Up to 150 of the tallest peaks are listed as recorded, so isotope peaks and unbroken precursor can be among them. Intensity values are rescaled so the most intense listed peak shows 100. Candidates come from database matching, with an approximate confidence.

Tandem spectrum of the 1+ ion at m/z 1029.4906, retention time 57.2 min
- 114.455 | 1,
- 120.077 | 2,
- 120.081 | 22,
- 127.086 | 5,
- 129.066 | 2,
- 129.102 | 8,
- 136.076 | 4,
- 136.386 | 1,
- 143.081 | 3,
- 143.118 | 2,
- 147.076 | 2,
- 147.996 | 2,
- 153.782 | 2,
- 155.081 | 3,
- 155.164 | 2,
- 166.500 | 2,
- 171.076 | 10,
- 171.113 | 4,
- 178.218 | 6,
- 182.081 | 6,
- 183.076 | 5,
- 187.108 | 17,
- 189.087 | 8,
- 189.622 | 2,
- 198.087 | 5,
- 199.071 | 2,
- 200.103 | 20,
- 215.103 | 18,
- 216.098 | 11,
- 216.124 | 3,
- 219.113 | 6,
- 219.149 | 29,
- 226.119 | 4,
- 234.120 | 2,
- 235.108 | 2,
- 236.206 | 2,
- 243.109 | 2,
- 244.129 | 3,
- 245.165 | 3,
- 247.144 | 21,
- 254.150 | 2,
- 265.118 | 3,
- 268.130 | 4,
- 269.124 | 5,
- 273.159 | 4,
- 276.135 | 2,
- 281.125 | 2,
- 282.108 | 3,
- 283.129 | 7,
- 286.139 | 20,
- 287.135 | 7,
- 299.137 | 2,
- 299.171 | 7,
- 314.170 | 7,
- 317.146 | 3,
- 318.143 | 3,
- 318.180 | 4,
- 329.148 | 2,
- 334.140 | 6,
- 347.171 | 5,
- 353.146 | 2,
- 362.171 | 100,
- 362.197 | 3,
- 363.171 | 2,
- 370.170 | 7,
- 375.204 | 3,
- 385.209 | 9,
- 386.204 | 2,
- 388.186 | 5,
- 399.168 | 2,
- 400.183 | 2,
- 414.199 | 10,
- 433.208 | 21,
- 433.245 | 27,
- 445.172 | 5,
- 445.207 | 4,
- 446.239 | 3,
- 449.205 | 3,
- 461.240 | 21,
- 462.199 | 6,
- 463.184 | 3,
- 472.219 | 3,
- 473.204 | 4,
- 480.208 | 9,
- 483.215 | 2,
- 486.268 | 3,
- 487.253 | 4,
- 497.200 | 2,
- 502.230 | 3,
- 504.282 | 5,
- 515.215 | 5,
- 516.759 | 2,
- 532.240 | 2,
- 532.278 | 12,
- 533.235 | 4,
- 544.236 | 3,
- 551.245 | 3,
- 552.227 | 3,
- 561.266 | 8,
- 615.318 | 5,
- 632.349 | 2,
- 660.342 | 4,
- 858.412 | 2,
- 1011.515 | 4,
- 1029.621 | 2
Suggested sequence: FVDVAQSTY (0.99)
Calculated monoisotopic mass: 1028.4815 Da
Cleavages seen: 7 of 8
Source protein: SEC14 domain and spectrin repeat-containing protein 1 (SESTD1, Q86VW0)
Location: 544-552
Order not fixed by the main ion series: F1-V2
Peak annotations: imm F 120.081, imm Y 136.076, y1 182.081, a2 219.149, b2 247.144, y2-H2O 265.118, internal-AQS-H2O 269.124, y2 283.129, internal-DVA 286.139, internal-AQS 287.135, internal-QST-H2O 299.137, internal-VAQ 299.171, internal-VDV 314.170, internal-QST 317.146, b3 362.171, b3 13C 363.171, internal-VDVA 385.209, internal-VAQS 386.204, internal-AQST 388.186, internal-DVAQ 414.199, a4 433.245, b4 461.240, y4-H2O 480.208, a5 504.282, b5 532.278, y5-H2O 551.245, y5-NH3 552.227, b6 660.342

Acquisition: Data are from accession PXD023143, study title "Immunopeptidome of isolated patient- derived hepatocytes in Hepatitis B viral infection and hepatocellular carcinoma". The material is from Homo sapiens. Experimental condition: extract: HLA-I bound peptides (immunoprecipitation). Data were acquired on peptides that had not been treated with a protease. Spectra from Orbitrap Fusion Lumos, fragmentation method HCD.